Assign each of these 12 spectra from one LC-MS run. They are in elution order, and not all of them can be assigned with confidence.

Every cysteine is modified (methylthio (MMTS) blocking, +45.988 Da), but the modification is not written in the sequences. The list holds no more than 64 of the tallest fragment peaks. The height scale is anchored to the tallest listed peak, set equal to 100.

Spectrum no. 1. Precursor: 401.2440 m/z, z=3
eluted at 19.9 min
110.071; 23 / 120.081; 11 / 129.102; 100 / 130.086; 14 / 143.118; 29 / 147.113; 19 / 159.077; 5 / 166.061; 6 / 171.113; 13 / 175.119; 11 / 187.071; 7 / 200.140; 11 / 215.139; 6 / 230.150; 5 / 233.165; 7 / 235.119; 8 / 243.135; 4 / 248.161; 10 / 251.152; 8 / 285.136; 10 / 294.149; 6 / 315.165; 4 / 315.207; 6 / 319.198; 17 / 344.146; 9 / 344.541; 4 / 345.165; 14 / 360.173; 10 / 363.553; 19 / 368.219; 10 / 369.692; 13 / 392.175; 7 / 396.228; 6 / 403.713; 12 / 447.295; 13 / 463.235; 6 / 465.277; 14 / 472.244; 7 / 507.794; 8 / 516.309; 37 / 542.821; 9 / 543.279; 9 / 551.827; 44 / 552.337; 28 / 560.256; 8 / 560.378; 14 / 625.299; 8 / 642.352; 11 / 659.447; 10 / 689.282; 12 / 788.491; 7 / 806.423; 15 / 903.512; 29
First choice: VAKDEVIKATK
P(correct): 0.99
Precursor mass error: +2.0 ppm; Order not fixed by the main ion series: none
Peaks accounted for:
m/z 129.102: y1-H2O
m/z 130.086: y1-NH3
m/z 143.118: a2
m/z 147.113: y1
m/z 171.113: b2
m/z 200.140: AK internal
m/z 230.150: y2-H2O
m/z 248.161: y2
m/z 315.165: AKD internal
m/z 319.198: y3
m/z 344.146: DEV internal
m/z 344.541: y9³⁺
m/z 368.219: y10³⁺
m/z 396.228: b4-H2O
m/z 447.295: y4
m/z 472.244: KDEV internal
m/z 507.794: y9-NH3²⁺
m/z 516.309: y9²⁺
m/z 542.821: y10-H2O²⁺
m/z 543.279: b5
m/z 551.827: y10²⁺
m/z 560.378: y5
m/z 642.352: b6
m/z 659.447: y6
m/z 788.491: y7
m/z 903.512: y8

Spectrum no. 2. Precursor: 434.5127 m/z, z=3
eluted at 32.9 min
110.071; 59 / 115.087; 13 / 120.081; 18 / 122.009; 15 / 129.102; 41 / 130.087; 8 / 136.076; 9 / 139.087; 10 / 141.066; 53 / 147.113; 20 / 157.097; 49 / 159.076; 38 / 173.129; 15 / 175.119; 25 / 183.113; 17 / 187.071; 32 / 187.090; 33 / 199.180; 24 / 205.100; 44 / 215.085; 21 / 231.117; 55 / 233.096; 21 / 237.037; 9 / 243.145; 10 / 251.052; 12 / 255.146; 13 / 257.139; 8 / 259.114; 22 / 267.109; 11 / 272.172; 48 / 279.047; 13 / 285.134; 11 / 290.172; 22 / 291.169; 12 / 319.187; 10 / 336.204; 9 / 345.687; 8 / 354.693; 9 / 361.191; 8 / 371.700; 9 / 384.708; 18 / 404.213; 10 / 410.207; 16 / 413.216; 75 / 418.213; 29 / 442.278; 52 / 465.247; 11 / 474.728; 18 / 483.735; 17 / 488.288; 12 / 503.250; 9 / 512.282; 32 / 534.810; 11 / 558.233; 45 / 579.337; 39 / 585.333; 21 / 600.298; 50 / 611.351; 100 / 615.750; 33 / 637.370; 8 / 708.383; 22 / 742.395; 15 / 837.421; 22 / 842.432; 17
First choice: ADCEEEHGIPR
P(correct): 0.99
Precursor mass error: -1.0 ppm; Order not fixed by the main ion series: G8-I9
Peaks accounted for:
m/z 110.071: imm(H)
m/z 159.076: a2
m/z 175.119: y1
m/z 187.071: b2
m/z 255.146: y2-NH3
m/z 272.172: y2
m/z 290.172: y5²⁺
m/z 345.687: y6-H2O²⁺
m/z 354.693: y6²⁺
m/z 410.207: y7-H2O²⁺
m/z 442.278: y4
m/z 474.728: y8-H2O²⁺
m/z 483.735: y8²⁺
m/z 558.233: y9²⁺
m/z 579.337: y5
m/z 615.750: y10²⁺
m/z 708.383: y6
m/z 837.421: y7

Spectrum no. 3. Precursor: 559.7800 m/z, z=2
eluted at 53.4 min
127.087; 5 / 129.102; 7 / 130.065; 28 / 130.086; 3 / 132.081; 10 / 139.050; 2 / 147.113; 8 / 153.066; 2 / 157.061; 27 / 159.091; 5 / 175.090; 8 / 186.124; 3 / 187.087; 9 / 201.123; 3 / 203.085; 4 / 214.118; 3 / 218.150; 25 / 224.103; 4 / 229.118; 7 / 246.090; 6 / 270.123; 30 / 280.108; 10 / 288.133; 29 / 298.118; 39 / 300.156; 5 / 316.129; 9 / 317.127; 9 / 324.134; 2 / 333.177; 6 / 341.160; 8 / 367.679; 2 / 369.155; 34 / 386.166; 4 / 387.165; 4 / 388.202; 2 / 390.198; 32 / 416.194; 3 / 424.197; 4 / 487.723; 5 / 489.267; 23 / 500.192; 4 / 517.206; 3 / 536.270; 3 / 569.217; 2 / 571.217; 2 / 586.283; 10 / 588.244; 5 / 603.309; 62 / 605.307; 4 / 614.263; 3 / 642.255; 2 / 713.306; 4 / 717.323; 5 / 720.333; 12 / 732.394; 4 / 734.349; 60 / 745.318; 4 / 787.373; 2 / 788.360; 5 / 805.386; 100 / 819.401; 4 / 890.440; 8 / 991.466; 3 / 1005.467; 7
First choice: IDAVDAEMVR
P(correct): 0.90
Precursor mass error: +1.5 ppm; Order not fixed by the main ion series: A6-R10
Peaks accounted for:
m/z 201.123: a2
m/z 229.118: b2
m/z 300.156: b3
m/z 388.202: y3-NH3
m/z 605.307: y5
m/z 720.333: y6
m/z 819.401: y7
m/z 890.440: y8
m/z 1005.467: y9

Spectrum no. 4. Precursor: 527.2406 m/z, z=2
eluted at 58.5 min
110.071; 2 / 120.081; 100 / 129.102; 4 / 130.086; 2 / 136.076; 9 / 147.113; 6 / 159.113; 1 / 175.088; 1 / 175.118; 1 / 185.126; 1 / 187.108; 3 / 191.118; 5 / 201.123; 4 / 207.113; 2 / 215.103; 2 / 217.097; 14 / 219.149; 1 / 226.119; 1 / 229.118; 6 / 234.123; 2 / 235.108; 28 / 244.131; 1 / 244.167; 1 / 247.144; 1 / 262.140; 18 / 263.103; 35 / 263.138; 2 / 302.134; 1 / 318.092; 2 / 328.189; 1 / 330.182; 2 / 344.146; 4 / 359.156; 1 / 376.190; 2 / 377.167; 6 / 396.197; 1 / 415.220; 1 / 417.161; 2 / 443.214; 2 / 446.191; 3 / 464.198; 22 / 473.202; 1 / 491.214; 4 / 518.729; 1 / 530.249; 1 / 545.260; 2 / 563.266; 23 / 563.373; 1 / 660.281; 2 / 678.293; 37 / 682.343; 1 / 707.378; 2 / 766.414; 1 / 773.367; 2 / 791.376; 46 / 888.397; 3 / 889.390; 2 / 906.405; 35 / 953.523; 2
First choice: FDLDVSDDK
P(correct): 0.99
Precursor mass error: +0.4 ppm; Order not fixed by the main ion series: none
Peaks accounted for:
m/z 120.081: imm(F)
m/z 129.102: y1-H2O
m/z 130.086: y1-NH3
m/z 147.113: y1
m/z 159.113: VS-CO internal
m/z 187.108: VS internal
m/z 201.123: DL-CO internal
m/z 215.103: DV internal
m/z 229.118: DL internal
m/z 235.108: a2
m/z 244.131: y2-H2O
m/z 262.140: y2
m/z 263.103: b2
m/z 302.134: DVS internal
m/z 318.092: SDD internal
m/z 328.189: LDV internal
m/z 344.146: DLD internal
m/z 359.156: y3-H2O
m/z 376.190: b3
m/z 377.167: y3
m/z 396.197: y7²⁺
m/z 415.220: LDVS internal
m/z 417.161: DVSD internal
m/z 443.214: DLDV internal
m/z 446.191: y4-H2O
m/z 464.198: y4
m/z 473.202: b4-H2O
m/z 491.214: b4
m/z 518.729: parent-NH3²⁺
m/z 545.260: y5-H2O
m/z 563.266: y5
m/z 660.281: y6-H2O
m/z 678.293: y6
m/z 773.367: y7-H2O
m/z 791.376: y7
m/z 888.397: y8-H2O
m/z 906.405: y8

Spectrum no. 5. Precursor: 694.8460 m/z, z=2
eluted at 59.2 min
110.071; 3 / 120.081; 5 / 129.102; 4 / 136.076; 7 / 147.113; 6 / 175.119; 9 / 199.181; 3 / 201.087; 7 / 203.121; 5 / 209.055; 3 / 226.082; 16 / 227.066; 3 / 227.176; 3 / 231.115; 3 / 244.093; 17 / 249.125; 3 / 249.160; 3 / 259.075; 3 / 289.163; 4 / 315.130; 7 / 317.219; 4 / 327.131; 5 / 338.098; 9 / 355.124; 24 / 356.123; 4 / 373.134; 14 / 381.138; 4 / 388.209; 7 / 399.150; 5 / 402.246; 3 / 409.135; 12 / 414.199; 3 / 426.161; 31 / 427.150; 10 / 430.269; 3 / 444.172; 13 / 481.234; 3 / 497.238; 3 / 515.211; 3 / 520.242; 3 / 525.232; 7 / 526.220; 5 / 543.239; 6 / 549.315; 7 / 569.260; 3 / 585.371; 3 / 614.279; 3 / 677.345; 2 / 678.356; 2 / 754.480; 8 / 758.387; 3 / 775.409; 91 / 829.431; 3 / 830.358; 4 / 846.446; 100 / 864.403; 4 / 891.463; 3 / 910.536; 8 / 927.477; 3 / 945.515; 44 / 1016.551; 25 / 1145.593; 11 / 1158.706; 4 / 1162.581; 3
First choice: ENEAVAPEFINR
P(correct): 0.99
Precursor mass error: +3.1 ppm; Order not fixed by the main ion series: E1-N2
Peaks accounted for:
m/z 120.081: imm(F)
m/z 175.119: y1
m/z 201.087: EA internal
m/z 226.082: b2-H2O
m/z 227.066: b2-NH3
m/z 244.093: b2
m/z 289.163: y2
m/z 315.130: NEA internal
m/z 355.124: b3-H2O
m/z 373.134: b3
m/z 388.209: y6²⁺
m/z 402.246: y3
m/z 414.199: NEAV internal
m/z 426.161: b4-H2O
m/z 427.150: b4-NH3
m/z 444.172: b4
m/z 525.232: b5-H2O
m/z 543.239: b5
m/z 549.315: y4
m/z 614.279: b6
m/z 678.356: y5
m/z 758.387: y6-NH3
m/z 775.409: y6
m/z 846.446: y7
m/z 945.515: y8
m/z 1016.551: y9
m/z 1145.593: y10

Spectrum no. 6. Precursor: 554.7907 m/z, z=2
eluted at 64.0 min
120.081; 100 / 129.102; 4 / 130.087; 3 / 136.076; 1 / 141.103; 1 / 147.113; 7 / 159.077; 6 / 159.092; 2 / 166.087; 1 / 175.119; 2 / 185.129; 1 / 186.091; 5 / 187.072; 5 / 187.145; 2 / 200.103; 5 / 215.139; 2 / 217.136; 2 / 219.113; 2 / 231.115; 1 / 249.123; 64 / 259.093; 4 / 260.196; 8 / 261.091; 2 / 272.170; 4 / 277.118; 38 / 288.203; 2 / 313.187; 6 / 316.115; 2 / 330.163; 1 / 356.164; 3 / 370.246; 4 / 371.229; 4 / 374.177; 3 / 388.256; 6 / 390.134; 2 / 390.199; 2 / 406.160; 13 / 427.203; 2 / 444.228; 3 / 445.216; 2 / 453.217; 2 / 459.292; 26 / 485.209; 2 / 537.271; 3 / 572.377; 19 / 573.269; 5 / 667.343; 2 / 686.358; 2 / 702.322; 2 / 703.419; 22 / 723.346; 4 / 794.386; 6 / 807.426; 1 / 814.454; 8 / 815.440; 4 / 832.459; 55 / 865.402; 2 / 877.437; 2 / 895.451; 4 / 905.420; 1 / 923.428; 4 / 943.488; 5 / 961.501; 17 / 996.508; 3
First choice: FEEMIAQIK
P(correct): 0.99
Precursor mass error: +3.1 ppm; Order not fixed by the main ion series: none
Peaks accounted for:
m/z 120.081: imm(F)
m/z 129.102: y1-H2O
m/z 130.087: y1-NH3
m/z 147.113: y1
m/z 185.129: IA internal
m/z 200.103: AQ internal
m/z 249.123: a2
m/z 259.093: EE internal
m/z 260.196: y2
m/z 261.091: EM internal
m/z 277.118: b2
m/z 313.187: IAQ internal
m/z 356.164: EMI-H2O internal
m/z 370.246: y3-H2O
m/z 371.229: y3-NH3
m/z 374.177: EMI internal
m/z 388.256: y3
m/z 390.134: EEM internal
m/z 406.160: b3
m/z 444.228: MIAQ internal
m/z 459.292: y4
m/z 572.377: y5
m/z 703.419: y6
m/z 814.454: y7-H2O
m/z 815.440: y7-NH3
m/z 832.459: y7
m/z 943.488: y8-H2O
m/z 961.501: y8

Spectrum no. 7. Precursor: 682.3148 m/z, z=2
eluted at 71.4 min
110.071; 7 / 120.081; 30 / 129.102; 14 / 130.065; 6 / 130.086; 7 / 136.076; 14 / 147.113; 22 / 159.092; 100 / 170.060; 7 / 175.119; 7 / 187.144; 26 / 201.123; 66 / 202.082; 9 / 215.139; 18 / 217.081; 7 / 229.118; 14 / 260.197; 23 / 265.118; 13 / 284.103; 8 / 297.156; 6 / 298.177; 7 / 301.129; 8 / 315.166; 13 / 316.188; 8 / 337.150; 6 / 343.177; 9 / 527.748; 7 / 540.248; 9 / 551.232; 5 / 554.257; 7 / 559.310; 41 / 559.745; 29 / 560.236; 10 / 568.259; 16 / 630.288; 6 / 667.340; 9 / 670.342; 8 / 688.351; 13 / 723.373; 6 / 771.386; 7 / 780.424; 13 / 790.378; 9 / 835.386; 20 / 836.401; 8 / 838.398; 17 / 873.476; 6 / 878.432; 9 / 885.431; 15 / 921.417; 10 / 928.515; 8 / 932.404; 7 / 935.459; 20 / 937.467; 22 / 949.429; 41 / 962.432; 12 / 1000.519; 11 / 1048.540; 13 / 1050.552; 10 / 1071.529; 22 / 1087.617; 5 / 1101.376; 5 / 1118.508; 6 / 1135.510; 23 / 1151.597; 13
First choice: DIWNM[Oxidation]EPSDLK
P(correct): 0.99
Precursor mass error: +1.8 ppm; Order not fixed by the main ion series: D1-I2, P7-D9
Peaks accounted for:
m/z 129.102: y1-H2O
m/z 130.086: y1-NH3
m/z 147.113: y1
m/z 159.092: imm(W)
m/z 201.123: a2
m/z 229.118: b2
m/z 260.197: y2
m/z 301.129: WN internal
m/z 559.310: y5
m/z 559.745: y9-NH3²⁺
m/z 568.259: y9²⁺
m/z 670.342: y6-H2O
m/z 688.351: y6
m/z 771.386: y7-CH4SO
m/z 835.386: y7
m/z 885.431: y8-CH4SO
m/z 932.404: y8-NH3
m/z 949.429: y8
m/z 1135.510: y9
Looks chimeric with: NSILGPLYSQDR (2+), giving y1 175.119, b2 202.082, b3 315.166, y7 878.432, y8 935.459, y9 1048.540

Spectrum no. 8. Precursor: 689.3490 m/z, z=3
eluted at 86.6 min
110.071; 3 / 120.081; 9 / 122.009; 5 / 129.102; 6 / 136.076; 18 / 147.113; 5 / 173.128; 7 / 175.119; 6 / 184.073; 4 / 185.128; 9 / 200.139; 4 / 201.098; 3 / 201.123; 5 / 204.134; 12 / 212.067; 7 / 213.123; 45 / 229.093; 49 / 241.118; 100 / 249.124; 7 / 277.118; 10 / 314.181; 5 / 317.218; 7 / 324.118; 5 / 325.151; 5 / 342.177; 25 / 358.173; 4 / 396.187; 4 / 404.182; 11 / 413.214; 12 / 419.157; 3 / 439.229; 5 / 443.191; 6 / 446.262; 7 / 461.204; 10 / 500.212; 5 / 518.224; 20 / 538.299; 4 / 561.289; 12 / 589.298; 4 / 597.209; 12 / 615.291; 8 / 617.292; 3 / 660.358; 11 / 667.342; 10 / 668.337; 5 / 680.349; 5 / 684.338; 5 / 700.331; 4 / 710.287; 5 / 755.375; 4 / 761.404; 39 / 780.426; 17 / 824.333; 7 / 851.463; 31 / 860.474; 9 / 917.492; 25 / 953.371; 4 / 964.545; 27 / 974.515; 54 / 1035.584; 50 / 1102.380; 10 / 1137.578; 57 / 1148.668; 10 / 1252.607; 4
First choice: KPLEAFTVCLYAHADVSR
P(correct): 0.60
Peaks accounted for:
m/z 110.071: imm(H)
m/z 120.081: imm(F)
m/z 136.076: imm(Y)
m/z 175.119: y1
m/z 684.338: y6
m/z 755.375: y7
Looks chimeric with: NNIALALEVTYR (2+), giving b2 229.093, b3 342.177, b4 413.214, y3 439.229, y4 538.299, y5 667.342, y6 780.426, y7 851.463, y8 964.545, y9 1035.584, y10 1148.668

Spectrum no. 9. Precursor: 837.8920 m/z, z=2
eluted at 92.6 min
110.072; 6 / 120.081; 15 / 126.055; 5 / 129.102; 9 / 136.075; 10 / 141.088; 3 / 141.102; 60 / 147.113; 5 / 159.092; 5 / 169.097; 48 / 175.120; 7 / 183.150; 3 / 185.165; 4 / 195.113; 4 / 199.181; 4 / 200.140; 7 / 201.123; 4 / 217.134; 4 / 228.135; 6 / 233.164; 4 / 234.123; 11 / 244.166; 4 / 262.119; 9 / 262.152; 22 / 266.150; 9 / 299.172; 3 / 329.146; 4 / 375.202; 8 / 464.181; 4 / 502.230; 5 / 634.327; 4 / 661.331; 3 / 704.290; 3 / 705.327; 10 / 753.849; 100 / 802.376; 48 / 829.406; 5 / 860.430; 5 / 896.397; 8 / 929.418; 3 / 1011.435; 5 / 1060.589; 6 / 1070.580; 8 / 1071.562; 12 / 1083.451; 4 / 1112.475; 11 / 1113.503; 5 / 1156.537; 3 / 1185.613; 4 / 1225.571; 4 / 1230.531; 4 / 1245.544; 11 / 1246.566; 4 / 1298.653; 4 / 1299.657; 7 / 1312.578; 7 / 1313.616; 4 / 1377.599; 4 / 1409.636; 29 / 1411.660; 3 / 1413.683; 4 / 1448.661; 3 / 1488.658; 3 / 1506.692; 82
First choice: APPPSLTDCIGTVDSR
P(correct): 0.99
Precursor mass error: -3.5 ppm; Order not fixed by the main ion series: C9-D14
Peaks accounted for:
m/z 141.102: a2
m/z 169.097: b2
m/z 175.120: y1
m/z 195.113: PP internal
m/z 201.123: SL internal
m/z 262.152: y2
m/z 266.150: b3
m/z 705.327: y13²⁺
m/z 753.849: y14²⁺
m/z 802.376: y15²⁺
m/z 896.397: y8
m/z 1011.435: y9
m/z 1112.475: y10
m/z 1225.571: y11
m/z 1312.578: y12
m/z 1409.636: y13
m/z 1506.692: y14
Looks chimeric with: NIAFFSTNCVEGTAR (2+), giving b2 228.135, b3 299.172, y10 1083.451, y11 1230.531, y12 1377.599

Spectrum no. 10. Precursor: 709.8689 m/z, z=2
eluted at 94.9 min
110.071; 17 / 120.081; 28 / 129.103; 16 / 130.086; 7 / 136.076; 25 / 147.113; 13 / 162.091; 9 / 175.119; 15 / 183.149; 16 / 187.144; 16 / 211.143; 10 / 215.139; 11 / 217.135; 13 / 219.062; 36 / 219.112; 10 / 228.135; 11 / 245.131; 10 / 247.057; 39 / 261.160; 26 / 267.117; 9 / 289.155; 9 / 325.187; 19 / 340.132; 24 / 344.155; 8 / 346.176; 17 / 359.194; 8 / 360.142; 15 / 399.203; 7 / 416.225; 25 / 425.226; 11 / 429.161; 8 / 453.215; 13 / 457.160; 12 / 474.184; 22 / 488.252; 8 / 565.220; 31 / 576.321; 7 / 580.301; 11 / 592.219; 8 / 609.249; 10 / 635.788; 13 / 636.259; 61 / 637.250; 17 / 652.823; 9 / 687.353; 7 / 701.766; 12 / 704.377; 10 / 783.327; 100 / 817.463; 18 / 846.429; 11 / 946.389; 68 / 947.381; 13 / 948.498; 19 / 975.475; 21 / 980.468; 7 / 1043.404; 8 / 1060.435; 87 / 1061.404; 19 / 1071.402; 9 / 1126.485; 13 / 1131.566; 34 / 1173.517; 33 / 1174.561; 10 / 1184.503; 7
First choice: EPMLMIQGMLQK
P(correct): 0.90
Precursor mass error: +7.1 ppm; Order not fixed by the main ion series: E1-L4, G8-Q11
Peaks accounted for:
m/z 129.103: y1-H2O
m/z 130.086: y1-NH3
m/z 147.113: y1
m/z 340.132: b3-H2O
m/z 453.215: b4-H2O
m/z 576.321: y5
m/z 687.353: y6-NH3
m/z 704.377: y6
m/z 817.463: y7
m/z 948.498: y8

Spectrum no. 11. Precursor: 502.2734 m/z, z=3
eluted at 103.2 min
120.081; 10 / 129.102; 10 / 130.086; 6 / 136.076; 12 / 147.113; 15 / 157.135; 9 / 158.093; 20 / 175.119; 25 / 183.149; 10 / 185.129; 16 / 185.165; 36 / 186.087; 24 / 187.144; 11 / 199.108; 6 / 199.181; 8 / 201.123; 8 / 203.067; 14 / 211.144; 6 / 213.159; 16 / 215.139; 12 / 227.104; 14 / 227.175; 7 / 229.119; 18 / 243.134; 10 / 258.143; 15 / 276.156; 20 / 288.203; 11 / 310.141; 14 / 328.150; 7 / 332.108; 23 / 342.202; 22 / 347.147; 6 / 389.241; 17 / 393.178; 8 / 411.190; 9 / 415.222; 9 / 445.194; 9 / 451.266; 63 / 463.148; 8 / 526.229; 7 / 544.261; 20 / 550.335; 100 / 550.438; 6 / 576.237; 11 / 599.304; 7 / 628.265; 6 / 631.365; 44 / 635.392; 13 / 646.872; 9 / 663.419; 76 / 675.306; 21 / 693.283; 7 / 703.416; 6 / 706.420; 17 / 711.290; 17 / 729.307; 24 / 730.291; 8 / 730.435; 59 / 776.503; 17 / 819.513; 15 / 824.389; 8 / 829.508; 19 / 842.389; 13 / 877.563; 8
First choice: NADPETTLLVYLR
P(correct): 0.99
Precursor mass error: +3.4 ppm; Order not fixed by the main ion series: N1-A2, D3-T7
Peaks accounted for:
m/z 136.076: imm(Y)
m/z 158.093: a2
m/z 175.119: y1
m/z 186.087: b2
m/z 288.203: y2
m/z 310.141: PET-H2O internal
m/z 328.150: PET internal
m/z 451.266: y3
m/z 550.335: y4
m/z 663.419: y5
m/z 711.290: b7-H2O
m/z 729.307: b7
m/z 776.503: y6
m/z 842.389: b8

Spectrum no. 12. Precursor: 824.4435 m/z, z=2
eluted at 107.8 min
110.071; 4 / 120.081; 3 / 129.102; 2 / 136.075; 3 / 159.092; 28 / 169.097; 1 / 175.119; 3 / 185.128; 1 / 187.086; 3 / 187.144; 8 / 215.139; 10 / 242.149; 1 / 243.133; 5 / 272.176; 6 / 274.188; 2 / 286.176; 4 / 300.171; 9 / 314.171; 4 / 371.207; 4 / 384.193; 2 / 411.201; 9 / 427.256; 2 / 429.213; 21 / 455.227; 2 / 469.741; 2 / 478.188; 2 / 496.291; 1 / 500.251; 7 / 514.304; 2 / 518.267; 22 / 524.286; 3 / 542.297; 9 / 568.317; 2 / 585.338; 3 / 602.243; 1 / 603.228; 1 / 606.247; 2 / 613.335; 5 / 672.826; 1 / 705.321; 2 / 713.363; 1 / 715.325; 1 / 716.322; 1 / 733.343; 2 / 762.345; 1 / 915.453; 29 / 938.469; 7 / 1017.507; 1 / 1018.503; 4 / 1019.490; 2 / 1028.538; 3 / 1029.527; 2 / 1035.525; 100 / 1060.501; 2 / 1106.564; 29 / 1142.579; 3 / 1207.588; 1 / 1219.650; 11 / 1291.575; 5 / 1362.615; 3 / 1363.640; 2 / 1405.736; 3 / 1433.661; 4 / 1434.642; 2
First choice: EIWLAPPQFYEVR
P(correct): 0.90
Precursor mass error: +16.2 ppm; Order not fixed by the main ion series: E1-I2, P7-Q8, F9-E11
Peaks accounted for:
m/z 120.081: imm(F)
m/z 136.075: imm(Y)
m/z 159.092: imm(W)
m/z 169.097: AP internal
m/z 175.119: y1
m/z 185.128: LA internal
m/z 215.139: a2
m/z 243.133: b2
m/z 272.176: IW-CO internal
m/z 274.188: y2
m/z 300.171: IW internal
m/z 371.207: WLA internal
m/z 411.201: b3-H2O
m/z 429.213: b3
m/z 469.741: y7²⁺
m/z 514.304: a4
m/z 518.267: y8²⁺
m/z 524.286: b4-H2O
m/z 542.297: b4
m/z 585.338: a5
m/z 613.335: b5
m/z 713.363: y5
m/z 762.345: PPQFYE internal
m/z 938.469: y7
m/z 1017.507: y8-H2O
m/z 1018.503: y8-NH3
m/z 1035.525: y8
m/z 1106.564: y9
m/z 1219.650: y10
m/z 1405.736: y11
Looks chimeric with: TIAACNLPIVQGPCR (2+), giving b3 286.176, y4 478.188, y5 606.247, y6 705.321, y8 915.453, y9 1028.538, y10 1142.579, y11 1291.575, y12 1362.615, y13 1433.661

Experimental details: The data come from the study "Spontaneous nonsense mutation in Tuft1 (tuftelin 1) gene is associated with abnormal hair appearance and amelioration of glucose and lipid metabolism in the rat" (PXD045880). Taxon: Rattus norvegicus. Sample details: strain: BXH6 recombinant inbred; material: liver; genotype: wild type. The proteins were cleaved with trypsin. Spectra were recorded on Orbitrap Exploris 480 using HCD fragmentation.